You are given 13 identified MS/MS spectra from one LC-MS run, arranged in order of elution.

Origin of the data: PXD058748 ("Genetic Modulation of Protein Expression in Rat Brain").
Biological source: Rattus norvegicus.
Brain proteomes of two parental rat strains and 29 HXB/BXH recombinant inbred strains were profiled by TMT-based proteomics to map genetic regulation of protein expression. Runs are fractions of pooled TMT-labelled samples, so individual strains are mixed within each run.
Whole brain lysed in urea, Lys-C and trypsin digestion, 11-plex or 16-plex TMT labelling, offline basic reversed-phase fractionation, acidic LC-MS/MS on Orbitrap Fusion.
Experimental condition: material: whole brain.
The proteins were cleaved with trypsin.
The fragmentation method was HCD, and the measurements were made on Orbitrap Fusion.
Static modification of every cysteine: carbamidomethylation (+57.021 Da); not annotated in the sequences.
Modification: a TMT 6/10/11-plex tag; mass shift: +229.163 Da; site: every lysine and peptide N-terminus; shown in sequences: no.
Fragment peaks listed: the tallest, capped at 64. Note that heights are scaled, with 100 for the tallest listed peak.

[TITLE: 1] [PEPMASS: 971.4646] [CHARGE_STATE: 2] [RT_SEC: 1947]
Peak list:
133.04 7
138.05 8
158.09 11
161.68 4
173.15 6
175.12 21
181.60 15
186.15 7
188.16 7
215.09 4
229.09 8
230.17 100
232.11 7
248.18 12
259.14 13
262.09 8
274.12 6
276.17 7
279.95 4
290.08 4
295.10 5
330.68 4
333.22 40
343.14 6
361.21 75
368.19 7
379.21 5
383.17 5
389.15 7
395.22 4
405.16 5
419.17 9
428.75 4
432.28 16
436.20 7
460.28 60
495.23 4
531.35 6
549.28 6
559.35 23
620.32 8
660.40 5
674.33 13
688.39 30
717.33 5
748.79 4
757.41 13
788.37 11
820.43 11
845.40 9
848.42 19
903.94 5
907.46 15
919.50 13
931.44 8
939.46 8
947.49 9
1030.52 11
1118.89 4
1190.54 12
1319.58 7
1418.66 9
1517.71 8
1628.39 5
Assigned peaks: 175.12 y1; 276.17 y2; 436.20 y3; 549.28 y4; 620.32 y5; 361.21 b1; 460.28 b2; 559.35 b3; 688.39 b4; 848.42 b5; 947.49 b6; 158.09 y1-NH3; 259.14 y2-NH3; 419.17 y3-NH3; 717.33 y6-NH3; 931.44 y8-CH4SO; 1030.52 y9-CH4SO; 1190.54 y10-CH4SO; 1319.58 y11-CH4SO; 1418.66 y12-CH4SO; 1517.71 y13-CH4SO; 333.22 a1; 432.28 a2; 531.35 a3; 660.40 a4; 820.43 a5; 919.50 a6; 939.46 precursor-CH4SO++; 229.09 internal NN; 262.09 internal M[Oxidation]N; 274.12 internal IC; 290.08 internal EC; 389.15 internal VEC; 133.04 immonium C(cam); 230.17 tag ion
Putative peptide: MVVECVM[Oxidation]NNAICTR - very high
Error: +0.2 ppm | Cleavages seen: 11 of 13 | Taxon: Rattus norvegicus | Observed mass: 1940.915 Da

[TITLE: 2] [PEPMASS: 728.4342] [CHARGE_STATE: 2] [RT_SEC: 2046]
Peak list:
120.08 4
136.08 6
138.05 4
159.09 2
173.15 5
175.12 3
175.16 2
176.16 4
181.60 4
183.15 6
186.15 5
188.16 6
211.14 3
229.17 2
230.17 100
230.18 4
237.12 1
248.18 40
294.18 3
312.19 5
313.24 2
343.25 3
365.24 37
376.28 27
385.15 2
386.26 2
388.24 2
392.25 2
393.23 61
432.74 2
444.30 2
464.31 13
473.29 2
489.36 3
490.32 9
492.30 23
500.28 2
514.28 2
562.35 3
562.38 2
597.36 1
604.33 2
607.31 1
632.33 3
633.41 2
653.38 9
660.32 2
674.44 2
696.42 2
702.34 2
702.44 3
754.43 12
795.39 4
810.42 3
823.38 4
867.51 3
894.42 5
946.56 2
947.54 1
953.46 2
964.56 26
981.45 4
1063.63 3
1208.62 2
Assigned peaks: 376.28 y1; 490.32 y2; 653.38 y3; 754.43 y4; 867.51 y5; 964.56 y6; 1063.63 y7; 393.23 b1; 492.30 b2; 702.44 b4; 473.29 y2-NH3; 946.56 y6-H2O; 947.54 y6-NH3; 365.24 a1; 464.31 a2; 674.44 a4; 183.15 internal PL-CO; 211.14 internal PL; 294.18 internal PLT-H2O; 312.19 internal PLT; 136.08 immonium Y; 230.17 tag ion
Putative peptide: YVPLTYNK - very high
Error: -0.0 ppm | Cleavages seen: 7 of 7 | Taxon: Rattus norvegicus | Observed mass: 1454.854 Da

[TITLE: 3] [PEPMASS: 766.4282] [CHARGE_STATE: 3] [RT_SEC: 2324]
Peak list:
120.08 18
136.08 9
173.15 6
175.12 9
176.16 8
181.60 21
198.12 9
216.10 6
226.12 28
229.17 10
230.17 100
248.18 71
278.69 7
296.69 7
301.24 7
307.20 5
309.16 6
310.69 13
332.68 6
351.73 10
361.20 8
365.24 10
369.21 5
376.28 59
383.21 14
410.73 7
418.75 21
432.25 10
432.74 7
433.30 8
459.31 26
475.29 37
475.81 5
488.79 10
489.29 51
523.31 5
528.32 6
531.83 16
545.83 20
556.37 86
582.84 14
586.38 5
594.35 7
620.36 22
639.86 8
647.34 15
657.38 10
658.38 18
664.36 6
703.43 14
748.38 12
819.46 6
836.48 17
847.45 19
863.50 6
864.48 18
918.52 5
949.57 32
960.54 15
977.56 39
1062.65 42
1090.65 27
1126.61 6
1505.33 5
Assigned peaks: 376.28 y1; 523.31 y2; 620.36 y3; 310.69 y3++; 664.36 b3; 332.68 b3++; 383.21 b4++; 864.48 b5; 432.74 b5++; 977.56 b6; 489.29 b6++; 1090.65 b7; 545.83 b7++; 594.35 b8++; 658.38 b9++; 459.31 y2-CH4SO; 556.37 y3-CH4SO; 278.69 y3-CH4SO++; 703.43 y4-CH4SO; 918.52 y6-CH4SO; 647.34 b3-NH3; 748.38 b4-NH3; 847.45 b5-NH3; 960.54 b6-NH3; 365.24 a1; 836.48 a5; 949.57 a6; 1062.65 a7; 120.08 immonium F; 136.08 immonium Y; 230.17 tag ion
Putative peptide: YRDTVLLPQTNFPM[Oxidation]K - very high
Error: -1.2 ppm | Cleavages seen: 10 of 14 | Observed mass: 2296.263 Da

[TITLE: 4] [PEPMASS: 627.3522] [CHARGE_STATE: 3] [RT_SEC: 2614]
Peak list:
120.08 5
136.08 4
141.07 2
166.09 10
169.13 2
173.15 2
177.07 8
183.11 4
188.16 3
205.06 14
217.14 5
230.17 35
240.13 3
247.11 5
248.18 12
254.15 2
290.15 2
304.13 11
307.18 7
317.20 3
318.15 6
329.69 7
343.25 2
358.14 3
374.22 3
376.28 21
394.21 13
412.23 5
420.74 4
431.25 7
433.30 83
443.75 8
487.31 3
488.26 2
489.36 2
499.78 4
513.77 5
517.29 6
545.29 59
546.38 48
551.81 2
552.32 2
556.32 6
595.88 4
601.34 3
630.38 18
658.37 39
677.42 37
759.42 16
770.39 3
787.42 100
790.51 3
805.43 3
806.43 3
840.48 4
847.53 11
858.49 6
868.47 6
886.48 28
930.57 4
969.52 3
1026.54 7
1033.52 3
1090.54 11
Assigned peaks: 376.28 y1; 433.30 y2; 546.38 y3; 677.42 y4; 790.51 y5; 847.53 y6; 317.20 b1; 374.22 b2; 431.25 b3; 545.29 b4; 658.37 b5; 787.42 b6; 886.48 b7; 1033.52 b8; 1090.54 b9; 930.57 y7-CH4SO; 770.39 b6-NH3; 868.47 b7-H2O; 969.52 b8-CH4SO; 1026.54 b9-CH4SO; 517.29 a4; 630.38 a5; 759.42 a6; 858.49 a7; 177.07 internal M[Oxidation]G-CO; 205.06 internal M[Oxidation]G; 247.11 internal VM[Oxidation]; 304.13 internal VM[Oxidation]G; 318.15 internal M[Oxidation]GL; 230.17 tag ion
Putative peptide: SGGNLEVM[Oxidation]GLMLGK - very high
Error: +1.9 ppm | Cleavages seen: 13 of 13 | Taxon: Rattus norvegicus | Observed mass: 1879.035 Da

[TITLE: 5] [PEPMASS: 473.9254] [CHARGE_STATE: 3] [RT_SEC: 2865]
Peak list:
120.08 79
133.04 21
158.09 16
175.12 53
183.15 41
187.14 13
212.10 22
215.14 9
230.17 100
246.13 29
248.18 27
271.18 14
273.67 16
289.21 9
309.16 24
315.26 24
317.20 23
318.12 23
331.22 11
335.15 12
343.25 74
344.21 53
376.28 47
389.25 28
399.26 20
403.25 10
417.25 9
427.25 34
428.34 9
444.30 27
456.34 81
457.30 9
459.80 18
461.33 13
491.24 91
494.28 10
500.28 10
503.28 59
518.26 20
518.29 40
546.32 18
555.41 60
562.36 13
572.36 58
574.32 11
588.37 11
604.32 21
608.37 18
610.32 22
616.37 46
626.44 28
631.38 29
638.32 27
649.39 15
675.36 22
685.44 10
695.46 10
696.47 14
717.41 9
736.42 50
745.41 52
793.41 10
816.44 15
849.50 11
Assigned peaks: 175.12 y1; 335.15 y2; 491.24 y4; 604.32 y5; 675.36 y6; 317.20 b1; 503.28 b2; 616.37 b3; 745.41 b4; 816.44 b5; 158.09 y1-NH3; 318.12 y2-NH3; 289.21 a1; 588.37 a3; 717.41 a4; 133.04 immonium C(cam); 230.17 tag ion
Putative peptide: SWIEALGVCR - very high
Error: +0.0 ppm | Cleavages seen: 8 of 9 | Taxon: Rattus norvegicus | Observed mass: 1418.754 Da

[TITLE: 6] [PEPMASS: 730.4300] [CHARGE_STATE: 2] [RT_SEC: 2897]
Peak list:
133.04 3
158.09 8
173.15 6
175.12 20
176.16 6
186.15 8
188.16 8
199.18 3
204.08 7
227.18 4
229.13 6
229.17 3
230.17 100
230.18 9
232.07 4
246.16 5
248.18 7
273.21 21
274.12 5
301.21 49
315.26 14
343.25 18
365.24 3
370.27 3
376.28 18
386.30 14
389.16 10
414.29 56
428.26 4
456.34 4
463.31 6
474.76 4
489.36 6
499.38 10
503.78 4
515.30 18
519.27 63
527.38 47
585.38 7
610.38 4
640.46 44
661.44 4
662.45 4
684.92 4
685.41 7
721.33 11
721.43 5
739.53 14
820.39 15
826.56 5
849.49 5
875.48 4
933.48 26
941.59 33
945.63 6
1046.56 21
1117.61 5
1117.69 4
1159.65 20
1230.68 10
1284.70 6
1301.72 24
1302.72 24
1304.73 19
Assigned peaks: 175.12 y1; 246.16 y2; 519.27 y4; 721.33 y6; 820.39 y7; 933.48 y8; 1046.56 y9; 1159.65 y10; 301.21 b1; 414.29 b2; 527.38 b3; 640.46 b4; 739.53 b5; 826.56 b6; 941.59 b7; 158.09 y1-NH3; 229.13 y2-NH3; 389.16 y3-NH3; 273.21 a1; 386.30 a2; 499.38 a3; 721.43 precursor-H2O++; 199.18 internal LI-CO; 204.08 internal CA-CO; 227.18 internal LI; 232.07 internal CA; 274.12 internal LC; 133.04 immonium C(cam); 230.17 tag ion
Putative peptide: ALILVSDLCAR - very high
Error: +1.6 ppm | Cleavages seen: 9 of 10 | Taxon: Rattus norvegicus | Observed mass: 1458.845 Da

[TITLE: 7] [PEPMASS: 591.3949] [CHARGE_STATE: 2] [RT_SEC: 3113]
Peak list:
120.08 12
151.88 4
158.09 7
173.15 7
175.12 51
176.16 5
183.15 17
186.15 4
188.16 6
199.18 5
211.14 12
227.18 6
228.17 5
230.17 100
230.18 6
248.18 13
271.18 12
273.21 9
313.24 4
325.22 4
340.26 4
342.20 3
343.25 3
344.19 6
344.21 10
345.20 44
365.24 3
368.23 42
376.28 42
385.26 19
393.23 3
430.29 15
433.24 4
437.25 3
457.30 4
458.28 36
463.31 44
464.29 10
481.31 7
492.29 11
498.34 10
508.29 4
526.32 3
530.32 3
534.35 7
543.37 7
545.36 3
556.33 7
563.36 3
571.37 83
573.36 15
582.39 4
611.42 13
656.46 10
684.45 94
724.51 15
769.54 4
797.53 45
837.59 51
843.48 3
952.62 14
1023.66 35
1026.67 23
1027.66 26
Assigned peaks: 175.12 y1; 385.26 y3; 498.34 y4; 611.42 y5; 724.51 y6; 837.59 y7; 345.20 b1; 458.28 b2; 571.37 b3; 684.45 b4; 797.53 b5; 158.09 y1-NH3; 271.18 y2-NH3; 368.23 y3-NH3; 481.31 y4-NH3; 430.29 a2; 543.37 a3; 656.46 a4; 769.54 a5; 582.39 precursor-H2O++; 183.15 internal LP-CO; 199.18 internal IL-CO; 211.14 internal LP; 227.18 internal IL; 340.26 internal ILL; 230.17 tag ion
Putative peptide: DILLLPLR - very high
Error: +0.5 ppm | Cleavages seen: 6 of 7 | Taxon: Rattus norvegicus | Observed mass: 1180.775 Da

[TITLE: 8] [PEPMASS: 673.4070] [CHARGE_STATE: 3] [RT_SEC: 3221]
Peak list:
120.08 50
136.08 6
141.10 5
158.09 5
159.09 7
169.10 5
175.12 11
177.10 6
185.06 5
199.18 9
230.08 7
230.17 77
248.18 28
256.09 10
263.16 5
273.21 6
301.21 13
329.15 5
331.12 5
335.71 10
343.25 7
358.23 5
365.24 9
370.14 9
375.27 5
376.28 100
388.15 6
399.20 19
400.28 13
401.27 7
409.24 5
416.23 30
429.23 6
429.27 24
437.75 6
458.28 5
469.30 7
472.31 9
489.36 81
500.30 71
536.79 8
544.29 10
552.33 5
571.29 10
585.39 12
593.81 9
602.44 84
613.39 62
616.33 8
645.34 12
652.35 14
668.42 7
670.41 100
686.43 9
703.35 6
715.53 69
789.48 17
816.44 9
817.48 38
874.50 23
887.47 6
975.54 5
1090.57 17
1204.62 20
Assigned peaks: 376.28 y1; 489.36 y2; 602.44 y3; 715.53 y4; 301.21 b1; 358.23 b2; 429.27 b3; 500.30 b4; 613.39 b5; 670.41 b6; 817.48 b7; 874.50 b8; 975.54 b9; 1090.57 b10; 1204.62 b11; 273.21 a1; 401.27 a3; 472.31 a4; 585.39 a5; 789.48 a7; 230.08 internal DN; 329.15 internal DNV; 331.12 internal TDN; 388.15 internal GTDN; 120.08 immonium F; 230.17 tag ion
Putative peptide: AGAALGFGTDNVILIK - very high
Error: +0.7 ppm | Cleavages seen: 15 of 15 | Taxon: Rattus norvegicus | Observed mass: 2017.199 Da

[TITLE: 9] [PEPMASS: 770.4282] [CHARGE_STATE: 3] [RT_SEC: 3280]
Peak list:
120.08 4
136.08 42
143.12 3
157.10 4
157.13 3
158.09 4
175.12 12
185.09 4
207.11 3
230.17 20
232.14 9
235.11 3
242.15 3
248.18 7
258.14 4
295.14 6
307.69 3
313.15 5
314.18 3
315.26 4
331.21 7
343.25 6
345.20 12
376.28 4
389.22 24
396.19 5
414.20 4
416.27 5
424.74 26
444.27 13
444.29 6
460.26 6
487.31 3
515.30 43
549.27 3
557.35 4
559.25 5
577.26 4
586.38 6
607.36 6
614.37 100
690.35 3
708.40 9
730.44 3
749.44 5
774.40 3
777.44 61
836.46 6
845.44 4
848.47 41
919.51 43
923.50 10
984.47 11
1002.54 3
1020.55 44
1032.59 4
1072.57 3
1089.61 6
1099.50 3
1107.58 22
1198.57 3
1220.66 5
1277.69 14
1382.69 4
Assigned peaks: 175.12 y1; 232.14 y2; 331.21 y3; 444.29 y4; 607.36 y5; 708.40 y6; 836.46 y7; 923.50 y8; 1020.55 y9; 1107.58 y10; 1220.66 y11; 1277.69 y12; 345.20 b1; 444.27 b2; 515.30 b3; 614.37 b4; 777.44 b5; 848.47 b6; 919.51 b7; 1032.59 b8; 1089.61 b9; 158.09 y1-NH3; 314.18 y3-NH3; 1002.54 y9-H2O; 416.27 a2; 487.31 a3; 586.38 a4; 749.44 a5; 157.10 internal VG; 185.09 internal SP; 207.11 internal YA-CO; 235.11 internal YA; 242.15 internal ALG; 258.14 internal GLS; 295.14 internal PSQ-H2O; 313.15 internal PSQ; 414.20 internal PSQT; 577.26 internal PSQTY; 690.35 internal PSQTYI; 136.08 immonium Y; 230.17 tag ion
Putative peptide: DVAVYAALGLSPSQTYIVGR - very high
Error: -0.1 ppm | Cleavages seen: 19 of 19 | Taxon: Rattus norvegicus | Observed mass: 2308.263 Da

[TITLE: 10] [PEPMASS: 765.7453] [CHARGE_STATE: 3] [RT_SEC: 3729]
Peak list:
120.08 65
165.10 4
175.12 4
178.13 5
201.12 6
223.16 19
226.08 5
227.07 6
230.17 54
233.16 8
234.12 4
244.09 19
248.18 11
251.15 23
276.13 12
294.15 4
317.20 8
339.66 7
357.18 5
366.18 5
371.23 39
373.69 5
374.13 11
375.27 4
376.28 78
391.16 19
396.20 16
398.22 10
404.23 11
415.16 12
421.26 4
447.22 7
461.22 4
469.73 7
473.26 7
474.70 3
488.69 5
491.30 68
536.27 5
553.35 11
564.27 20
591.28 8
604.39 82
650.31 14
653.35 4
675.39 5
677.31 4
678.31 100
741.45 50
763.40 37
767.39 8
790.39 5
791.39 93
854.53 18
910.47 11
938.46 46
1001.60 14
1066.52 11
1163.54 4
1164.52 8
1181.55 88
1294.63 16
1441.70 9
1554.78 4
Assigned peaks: 376.28 y1; 491.30 y2; 604.39 y3; 741.45 y4; 371.23 y4++; 854.53 y5; 1001.60 y6; 317.20 b1; 404.23 b2; 564.27 b3; 678.31 b4; 791.39 b5; 938.46 b6; 1066.52 b7; 1181.55 b8; 1294.63 b9; 1441.70 b10; 1554.78 b11; 1163.54 b8-H2O; 1164.52 b8-NH3; 536.27 a3; 650.31 a4; 763.40 a5; 910.47 a6; 223.16 internal LH-CO; 244.09 internal QD; 251.15 internal LH; 276.13 internal FQ; 357.18 internal QDI; 366.18 internal HLD; 391.16 internal FQD; 398.22 internal FLH; 120.08 immonium F; 230.17 tag ion
Putative peptide: SSCNLFQDIFLHLDK - very high
Error: +0.3 ppm | Cleavages seen: 14 of 14 | Observed mass: 2294.214 Da

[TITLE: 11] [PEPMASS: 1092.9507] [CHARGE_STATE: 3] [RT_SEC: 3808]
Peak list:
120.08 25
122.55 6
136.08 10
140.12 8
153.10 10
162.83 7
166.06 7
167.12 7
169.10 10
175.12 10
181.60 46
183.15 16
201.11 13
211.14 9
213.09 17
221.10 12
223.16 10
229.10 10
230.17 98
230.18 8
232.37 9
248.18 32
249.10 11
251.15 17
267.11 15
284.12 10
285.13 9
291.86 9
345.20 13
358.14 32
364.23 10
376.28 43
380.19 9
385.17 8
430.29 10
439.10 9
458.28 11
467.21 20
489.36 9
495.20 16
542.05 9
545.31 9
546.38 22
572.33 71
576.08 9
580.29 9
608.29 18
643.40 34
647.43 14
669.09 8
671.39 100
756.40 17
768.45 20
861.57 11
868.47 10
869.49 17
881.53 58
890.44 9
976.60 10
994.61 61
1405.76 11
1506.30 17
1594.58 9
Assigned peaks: 376.28 y1; 489.36 y2; 546.38 y3; 647.43 y4; 861.57 y6; 345.20 b1; 458.28 b2; 572.33 b3; 671.39 b4; 768.45 b5; 881.53 b6; 994.61 b7; 976.60 b7-H2O; 430.29 a2; 643.40 a4; 284.12 internal PAD; 358.14 internal PME; 364.23 internal HLI; 380.19 internal EHL; 385.17 internal PADT; 495.20 internal PMEH; 608.29 internal PMEHL; 230.17 tag ion
Putative peptide: DINVPLLPMEHLIVPADTSMTLTGLK - high
Error: +0.7 ppm | Cleavages seen: 12 of 25 | Taxon: Rattus norvegicus | Observed mass: 3275.830 Da

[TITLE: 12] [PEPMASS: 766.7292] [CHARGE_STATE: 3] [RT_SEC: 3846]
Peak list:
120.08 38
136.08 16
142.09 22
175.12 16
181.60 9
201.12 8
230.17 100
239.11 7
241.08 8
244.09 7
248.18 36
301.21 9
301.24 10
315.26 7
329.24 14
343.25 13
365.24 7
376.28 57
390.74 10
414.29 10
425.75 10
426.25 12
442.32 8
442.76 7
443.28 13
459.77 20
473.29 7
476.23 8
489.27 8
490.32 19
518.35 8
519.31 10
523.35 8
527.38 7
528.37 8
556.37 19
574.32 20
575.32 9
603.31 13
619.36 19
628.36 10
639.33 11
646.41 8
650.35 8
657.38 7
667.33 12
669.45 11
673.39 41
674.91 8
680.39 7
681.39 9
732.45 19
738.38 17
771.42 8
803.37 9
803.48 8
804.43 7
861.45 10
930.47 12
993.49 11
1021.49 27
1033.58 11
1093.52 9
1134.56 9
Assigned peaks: 376.28 y1; 490.32 y2; 619.36 y3; 732.45 y4; 803.48 y5; 1033.58 y7; 343.25 b1; 574.32 b3; 673.39 b4; 804.43 b5; 861.45 b6; 1021.49 b7; 1134.56 b8; 473.29 y2-NH3; 315.26 a1; 993.49 a7; 230.17 tag ion
Putative peptide: ICAVMGCIMTEALENK - very high
Error: +0.0 ppm | Cleavages seen: 13 of 15 | Observed mass: 2297.166 Da

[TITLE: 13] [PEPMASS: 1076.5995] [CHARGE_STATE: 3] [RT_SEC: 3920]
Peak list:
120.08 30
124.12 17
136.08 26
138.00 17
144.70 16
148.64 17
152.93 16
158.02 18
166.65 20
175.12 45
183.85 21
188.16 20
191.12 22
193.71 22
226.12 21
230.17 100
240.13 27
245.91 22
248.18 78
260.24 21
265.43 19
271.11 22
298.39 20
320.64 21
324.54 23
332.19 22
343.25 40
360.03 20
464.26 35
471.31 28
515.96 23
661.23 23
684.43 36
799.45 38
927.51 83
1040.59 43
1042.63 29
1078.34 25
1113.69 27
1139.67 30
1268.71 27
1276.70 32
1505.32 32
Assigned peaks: 175.12 y1; 1276.70 y12; 343.25 b1; 471.31 b2; 684.43 b4; 799.45 b5; 927.51 b6; 1040.59 b7; 1139.67 b8; 1268.71 b9; 120.08 immonium F; 230.17 tag ion
Putative peptide: IQVNDQIVEVDGISLVGVTQNFAATVLR - high
Error: +0.1 ppm | Cleavages seen: 10 of 27 | Taxon: Rattus norvegicus | Observed mass: 3226.777 Da